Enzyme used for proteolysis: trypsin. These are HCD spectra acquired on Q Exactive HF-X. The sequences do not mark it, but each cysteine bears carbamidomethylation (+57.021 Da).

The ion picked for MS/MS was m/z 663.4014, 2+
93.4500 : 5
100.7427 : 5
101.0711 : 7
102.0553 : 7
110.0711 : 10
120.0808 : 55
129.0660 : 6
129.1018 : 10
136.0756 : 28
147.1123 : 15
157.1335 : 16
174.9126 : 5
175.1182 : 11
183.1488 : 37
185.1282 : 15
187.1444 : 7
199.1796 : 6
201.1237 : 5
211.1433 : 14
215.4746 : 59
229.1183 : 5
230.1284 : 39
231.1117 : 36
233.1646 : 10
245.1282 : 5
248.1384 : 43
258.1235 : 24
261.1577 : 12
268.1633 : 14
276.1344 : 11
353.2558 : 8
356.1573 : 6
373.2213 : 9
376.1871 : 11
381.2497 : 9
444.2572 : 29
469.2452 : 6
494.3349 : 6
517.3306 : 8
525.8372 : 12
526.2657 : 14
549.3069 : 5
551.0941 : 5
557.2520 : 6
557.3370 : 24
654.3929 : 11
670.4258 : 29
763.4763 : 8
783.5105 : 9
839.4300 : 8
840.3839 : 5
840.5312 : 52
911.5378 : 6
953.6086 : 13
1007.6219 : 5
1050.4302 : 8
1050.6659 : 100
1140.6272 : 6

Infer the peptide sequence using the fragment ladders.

For the precursor at m/z 663.4014 in charge state 2+, the neutral mass is 1324.788 Da.

Here is the y series, read from the C-terminus and starting from water plus a proton (19.018):
y1 175.1182: +156.1004 = R
y3 373.2213: +198.1031 = tentatively P + T, order unknown
y4 444.2572: +71.0359 = A
y5 557.3370: +113.0798 = L/I
y6 670.4258: +113.0888 = L/I
y7 783.5105: +113.0847 = L/I
y8 840.5312: +57.0207 = G
y9 953.6086: +113.0774 = L/I
y10 1050.6659: +97.0573 = P
Interval from the last y ion to the full peptide (MH+): 275.13 = tentatively F + Q, or K + M(+15.99), order unknown

Together the steps give [gap 275.13]PLGLLLA[gap 198.1031]R, with each open stretch written as its mass. L is written for L/I.

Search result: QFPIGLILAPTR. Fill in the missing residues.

QF weighs 275.127, for the gap of 275.13.
PT weighs 198.100, for the gap of 198.1031.
Peptide mass: 1324.787 Da (calculated).

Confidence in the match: very high, 99%
Assignments: a(1) (101.0711), Imm-F (120.0808), internal-LA-28 (157.1335), y(1) (175.1182), internal-PI-28 (183.1488), internal-LA (185.1282), internal-PI (211.1433), internal-FP (245.1282), a(2) (248.1384), b(2)-18 (258.1235), internal-PIG (268.1633), b(2) (276.1344), b(3)-17 (356.1573), y(3) (373.2213), internal-PIGL (381.2497), y(4) (444.2572), b(4)-17 (469.2452), internal-PIGLI (494.3349), y(10)^2+ (525.8372), b(5)-17 (526.2657), y(5) (557.3370), precursor-18^2+ (654.3929), y(6) (670.4258), y(7) (783.5105), y(8) (840.5312), y(9) (953.6086), y(10) (1050.6659)